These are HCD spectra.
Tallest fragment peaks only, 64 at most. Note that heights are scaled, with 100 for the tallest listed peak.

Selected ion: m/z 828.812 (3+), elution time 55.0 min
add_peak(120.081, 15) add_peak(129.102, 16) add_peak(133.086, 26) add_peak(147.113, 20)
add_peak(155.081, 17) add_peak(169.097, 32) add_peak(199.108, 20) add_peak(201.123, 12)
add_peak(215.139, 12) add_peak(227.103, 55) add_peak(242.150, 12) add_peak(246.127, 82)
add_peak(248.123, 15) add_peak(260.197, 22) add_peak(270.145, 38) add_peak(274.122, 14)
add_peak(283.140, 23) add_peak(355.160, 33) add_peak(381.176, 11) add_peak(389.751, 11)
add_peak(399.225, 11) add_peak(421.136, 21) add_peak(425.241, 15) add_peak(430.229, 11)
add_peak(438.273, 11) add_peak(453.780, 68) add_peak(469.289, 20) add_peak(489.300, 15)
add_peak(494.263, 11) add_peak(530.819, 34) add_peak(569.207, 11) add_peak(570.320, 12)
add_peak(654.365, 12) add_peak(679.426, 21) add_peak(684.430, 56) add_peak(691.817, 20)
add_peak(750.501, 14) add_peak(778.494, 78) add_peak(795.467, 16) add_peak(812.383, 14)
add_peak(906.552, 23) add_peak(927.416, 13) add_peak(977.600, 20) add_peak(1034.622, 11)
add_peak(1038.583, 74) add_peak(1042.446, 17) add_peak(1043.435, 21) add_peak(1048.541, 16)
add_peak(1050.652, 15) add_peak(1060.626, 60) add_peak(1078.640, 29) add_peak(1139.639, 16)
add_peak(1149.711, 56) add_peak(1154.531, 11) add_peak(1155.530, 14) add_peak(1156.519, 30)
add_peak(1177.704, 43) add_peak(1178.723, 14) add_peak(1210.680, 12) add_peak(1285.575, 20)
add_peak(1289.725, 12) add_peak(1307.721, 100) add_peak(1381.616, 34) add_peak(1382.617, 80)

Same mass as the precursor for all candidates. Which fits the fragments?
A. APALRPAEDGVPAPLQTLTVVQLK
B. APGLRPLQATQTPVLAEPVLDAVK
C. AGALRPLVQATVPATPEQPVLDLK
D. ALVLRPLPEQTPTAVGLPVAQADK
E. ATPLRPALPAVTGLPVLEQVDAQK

Answer C: AGALRPLVQATVPATPEQPVLDLK. How many b and y ions match? 3 for A, 2 for B, 17 for C, 1 for D and 2 for E.

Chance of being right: 99%
Ions assigned: y1-H2O at 129.102, y1 at 147.113, internal PA at 169.097, internal TP at 199.108, internal TV at 201.123, internal PE at 227.103, internal GAL at 242.150, y2 at 260.197, internal PAT at 270.145, internal PEQ at 355.160, b8^2 at 389.751, internal PVLD at 425.241, internal PLVQ at 438.273, b9^2 at 453.780, b5 at 469.289, b10^2 at 489.300, b11-H2O^2 at 530.819, y10^2 at 570.320, y12^2 at 654.365, b7 at 679.426, y6 at 684.430, a8 at 750.501, b8 at 778.494, y7-NH3 at 795.467, b9 at 906.552, y9 at 1038.583, b11-H2O at 1060.626, b11 at 1078.640, y10 at 1139.639, a12 at 1149.711, b12 at 1177.704, y12 at 1307.721